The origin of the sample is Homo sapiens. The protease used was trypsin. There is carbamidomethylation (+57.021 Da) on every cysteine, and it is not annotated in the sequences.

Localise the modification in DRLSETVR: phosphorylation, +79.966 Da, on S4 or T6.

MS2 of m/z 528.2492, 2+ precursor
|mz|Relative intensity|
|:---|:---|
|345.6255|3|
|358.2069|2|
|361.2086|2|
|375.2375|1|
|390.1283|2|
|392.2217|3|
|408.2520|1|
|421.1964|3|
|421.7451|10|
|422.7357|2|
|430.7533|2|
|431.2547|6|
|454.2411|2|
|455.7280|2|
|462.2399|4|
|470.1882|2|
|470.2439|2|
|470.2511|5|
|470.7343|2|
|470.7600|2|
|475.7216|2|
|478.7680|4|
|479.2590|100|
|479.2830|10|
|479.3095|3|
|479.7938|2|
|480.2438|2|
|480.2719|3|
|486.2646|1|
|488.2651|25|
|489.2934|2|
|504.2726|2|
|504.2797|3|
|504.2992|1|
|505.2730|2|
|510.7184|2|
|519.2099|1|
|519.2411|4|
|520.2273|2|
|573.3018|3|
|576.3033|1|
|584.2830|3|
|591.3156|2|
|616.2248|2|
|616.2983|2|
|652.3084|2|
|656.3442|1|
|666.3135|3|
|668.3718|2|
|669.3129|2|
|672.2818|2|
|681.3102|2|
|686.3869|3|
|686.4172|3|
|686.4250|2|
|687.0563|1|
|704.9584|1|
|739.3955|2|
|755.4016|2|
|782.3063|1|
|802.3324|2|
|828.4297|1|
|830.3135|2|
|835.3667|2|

The observation of y3 at 375.2375 and y4 at 504.2797 is consistent with S4 and inconsistent with T6. Modified at S4: DRLS[Phospho]ETVR.

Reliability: 99%
Fragment ions: y3-NH3 358.21 | y3 375.24 | y7-H3PO4++ 421.75 | b4-H3PO4 454.24 | y7++ 470.73 | parent-H3PO4++ 479.26 | y4-H2O 486.26 | y4 504.28 | parent-H2O++ 519.24 | y5-H3PO4 573.30 | y6-H3PO4 686.39 | b6 782.31